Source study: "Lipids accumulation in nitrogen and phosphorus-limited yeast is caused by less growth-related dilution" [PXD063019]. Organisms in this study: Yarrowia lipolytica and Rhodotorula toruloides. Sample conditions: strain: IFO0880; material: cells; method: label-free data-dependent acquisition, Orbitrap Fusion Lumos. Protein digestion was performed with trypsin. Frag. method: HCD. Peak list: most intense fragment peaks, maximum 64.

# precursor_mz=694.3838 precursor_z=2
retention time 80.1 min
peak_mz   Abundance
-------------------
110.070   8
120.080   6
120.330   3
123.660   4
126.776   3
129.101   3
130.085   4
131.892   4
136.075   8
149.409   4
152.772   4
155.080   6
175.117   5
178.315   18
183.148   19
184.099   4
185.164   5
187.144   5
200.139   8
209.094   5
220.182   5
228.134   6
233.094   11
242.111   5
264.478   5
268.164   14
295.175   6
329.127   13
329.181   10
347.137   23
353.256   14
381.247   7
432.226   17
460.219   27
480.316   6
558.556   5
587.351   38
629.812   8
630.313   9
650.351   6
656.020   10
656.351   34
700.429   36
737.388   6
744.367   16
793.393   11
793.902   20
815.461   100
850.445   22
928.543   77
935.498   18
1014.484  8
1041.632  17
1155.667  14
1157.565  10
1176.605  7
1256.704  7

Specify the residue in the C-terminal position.
R = arginine.

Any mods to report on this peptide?
No modification to report.

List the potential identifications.
1. MTNLIDLPTLTR - very high, 99%

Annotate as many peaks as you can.
815.461 = y7, 928.543 = y8, 587.351 = y5, 700.429 = y6, 460.219 = b4, 347.137 = b3, 432.226 = a4, 1041.632 = y9, 1155.667 = y10, 329.127 = b3-18, 233.094 = b2, 329.181 = int TNL, 200.139 = int NL-28, 1256.704 = y11, 228.134 = int NL, 175.117 = y1

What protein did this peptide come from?
Uncharacterized protein (FGENESH: predicted gene_12.147, A0A0K3CSG2, Rhodotorula toruloides), residues 277 to 288.

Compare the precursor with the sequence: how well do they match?
-0.7 ppm, based on a calculated m/z of 694.3843.

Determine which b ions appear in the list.
b2, b3 and b4.

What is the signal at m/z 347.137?
The signal at m/z 347.137 is annotated b3: the first 3 residues (MTN), charge 1+.